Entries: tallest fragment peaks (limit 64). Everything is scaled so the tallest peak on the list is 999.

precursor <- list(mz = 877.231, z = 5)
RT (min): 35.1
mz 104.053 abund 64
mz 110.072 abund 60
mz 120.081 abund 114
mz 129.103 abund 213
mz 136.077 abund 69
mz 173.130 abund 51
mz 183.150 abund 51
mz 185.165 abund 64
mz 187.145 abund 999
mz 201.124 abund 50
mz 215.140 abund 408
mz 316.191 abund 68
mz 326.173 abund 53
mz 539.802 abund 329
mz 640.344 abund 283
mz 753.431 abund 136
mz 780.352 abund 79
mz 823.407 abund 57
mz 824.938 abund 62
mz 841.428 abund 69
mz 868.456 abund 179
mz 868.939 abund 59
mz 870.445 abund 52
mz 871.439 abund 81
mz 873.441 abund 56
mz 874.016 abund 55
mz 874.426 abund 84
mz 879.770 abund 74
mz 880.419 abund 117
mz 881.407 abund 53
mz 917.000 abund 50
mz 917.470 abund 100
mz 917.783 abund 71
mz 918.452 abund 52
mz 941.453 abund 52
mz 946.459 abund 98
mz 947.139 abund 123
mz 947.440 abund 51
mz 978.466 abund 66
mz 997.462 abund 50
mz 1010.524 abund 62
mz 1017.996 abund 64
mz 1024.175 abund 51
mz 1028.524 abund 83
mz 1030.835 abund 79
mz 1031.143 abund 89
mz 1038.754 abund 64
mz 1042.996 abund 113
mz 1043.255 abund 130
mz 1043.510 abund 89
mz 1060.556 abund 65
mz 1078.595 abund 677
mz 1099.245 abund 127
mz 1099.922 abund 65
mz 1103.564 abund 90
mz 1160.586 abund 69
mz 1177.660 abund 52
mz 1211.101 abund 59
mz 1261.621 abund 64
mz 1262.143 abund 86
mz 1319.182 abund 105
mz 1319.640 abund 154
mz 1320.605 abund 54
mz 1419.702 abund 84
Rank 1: TLTGTYDGGKTAFTMSLDTTDGEWHFDQKVPLDLPGTTHK
Reliability: 0.90
Monoisotopic mass: 4381.0849 Da; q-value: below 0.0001; Protein: Hemolysin-type calcium-binding repeat protein (DVU_1012, Q72DB7); Residues: 1750-1789; Organism: Nitratidesulfovibrio vulgaris; Order not fixed by the main ion series: T1-L2, G4-M15, D21-W24, H25-K29, P31-L32, P35-K40
Peak annotations: {"y6": 640.344, "y7 +L": 753.431, "y8 +D": 868.456, "y10 +PL": 1078.595, "y10(2+)": 539.802, "y11 +V": 1177.660, "y16(2+)": 917.000, "y20(2+)": 1160.586, "y21(2+) +T": 1211.101, "y22(2+) +T": 1261.621, "y22(3+)": 841.428, "y23(3+) +D": 879.770, "y24(3+) +L": 917.470, "y25(3+) +S": 946.459, "b2 +TL": 215.140, "b3 +T": 316.191, "b17(2+)": 873.441, "y1-H2O": 129.103, "a2": 187.145, "int. SL-CO": 173.130, "int. SL": 201.124, "int. PLD": 326.173, "Imm-M": 104.053, "Imm-H": 110.072, "Imm-F": 120.081, "Imm-Y": 136.077}

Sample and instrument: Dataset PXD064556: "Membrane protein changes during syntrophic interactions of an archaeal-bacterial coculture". Species in the dataset: Nitratidesulfovibrio vulgaris str. Hildenborough and Methanococcus maripaludis S2. Sample details: material: whole cells; medium: CCMA medium, anaerobic, 37 °C; time: stationary phase. Proteolysis was carried out with trypsin. Fragmentation was carried out by HCD, with Orbitrap Exploris 480 as the instrument.